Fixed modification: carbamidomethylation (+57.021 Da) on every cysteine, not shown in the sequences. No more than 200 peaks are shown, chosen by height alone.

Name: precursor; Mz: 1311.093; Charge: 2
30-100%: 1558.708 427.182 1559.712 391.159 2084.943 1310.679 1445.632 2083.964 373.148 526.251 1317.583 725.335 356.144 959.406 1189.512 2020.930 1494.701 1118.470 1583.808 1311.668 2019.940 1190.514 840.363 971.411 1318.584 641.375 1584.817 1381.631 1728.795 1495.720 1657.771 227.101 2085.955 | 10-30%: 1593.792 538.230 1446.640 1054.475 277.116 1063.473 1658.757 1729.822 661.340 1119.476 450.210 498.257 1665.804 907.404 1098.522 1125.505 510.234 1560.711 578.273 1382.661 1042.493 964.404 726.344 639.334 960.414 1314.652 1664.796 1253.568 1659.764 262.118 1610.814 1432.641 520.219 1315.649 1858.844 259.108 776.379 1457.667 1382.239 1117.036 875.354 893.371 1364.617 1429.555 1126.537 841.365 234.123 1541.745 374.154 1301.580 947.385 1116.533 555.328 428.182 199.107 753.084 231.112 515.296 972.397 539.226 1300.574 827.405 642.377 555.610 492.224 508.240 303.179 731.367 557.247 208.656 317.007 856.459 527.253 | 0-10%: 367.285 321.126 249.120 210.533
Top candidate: EFNFPEEAVLQQAFMDFQM(+15.99)QR [99%]
Modifications: oxidation on M19
Calculated monoisotopic mass: 2620.1726 Da
Intensity explained: 74%
Cleavages seen: 16 of 20
Protein: Serine/threonine-protein phosphatase 6 regulatory subunit 1 (PPP6R1, Q9UPN7)
Taxon: Homo sapiens
Observed mass: 2620.171 Da
Order not shown by the fragments: E1-F2, P5-E7, Q20-R21
Ion assignments:
mz,ion
199.11,int(PE-CO)
227.10,int(PE)
234.12,int(FN-CO)
249.12,a(2)
259.11,b(2)-H2O
262.12,int(FN)
277.12,b(2)
303.18,y(2)
356.14,int(PEE)
373.15,b(3)-H2O
374.15,b(3)-H2O iso1
391.16,b(3)
427.18,int(PEEA)
428.18,int(PEEA) iso1
450.21,y(3)
510.23,a(4)
520.22,b(4)-H2O
526.25,int(PEEAV)
527.25,int(PEEAV) iso1
538.23,b(4)
539.23,b(4) iso1
578.27,y(4)
639.33,int(PEEAVL)
661.34,y(5)-CH4SO
725.34,y(5)
726.34,y(5) iso1
776.38,y(6)-CH4SO
840.36,y(6)
841.37,y(6) iso1
875.35,b(7)-H2O
893.37,b(7)
907.40,y(7)-CH4SO
947.39,b(8)-NH3
964.40,b(8)
971.41,y(7)
1042.49,y(17)²⁺
1054.48,y(8)-CH4SO
1063.47,b(9)
1118.47,y(8)
1119.48,y(8) iso1
1125.51,y(9)-CH4SO
1189.51,y(9)
1190.51,y(9) iso1
1253.57,y(10)-CH4SO
1300.57,y(10)-NH3
1301.58,y(10)-NH3 iso1
1317.58,y(10)
1318.58,y(10) iso1
1381.63,y(11)-CH4SO
1432.64,b(12)
1445.63,y(11)
1446.64,y(11) iso1
1494.70,y(12)-CH4SO
1495.72,y(12)-CH4SO iso1
1558.71,y(12)
1559.71,y(12) iso1
1560.71,y(12) iso2
1593.79,y(13)-CH4SO
1657.77,y(13)
1658.76,y(13) iso1
1659.76,y(13) iso2
1728.80,y(14)
1729.82,y(14) iso1
2019.94,y(17)-CH4SO
2020.93,y(17)-CH4SO iso1
2083.96,y(17)
2084.94,y(17) iso1
2085.96,y(17) iso2

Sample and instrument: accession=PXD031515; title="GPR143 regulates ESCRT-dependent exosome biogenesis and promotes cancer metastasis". Organism of origin: Homo sapiens. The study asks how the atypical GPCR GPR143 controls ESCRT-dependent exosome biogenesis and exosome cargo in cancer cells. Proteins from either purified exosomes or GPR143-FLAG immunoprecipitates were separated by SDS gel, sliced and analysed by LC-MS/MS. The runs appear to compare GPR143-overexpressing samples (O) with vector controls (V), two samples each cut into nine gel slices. The spectra were recorded on Q Exactive.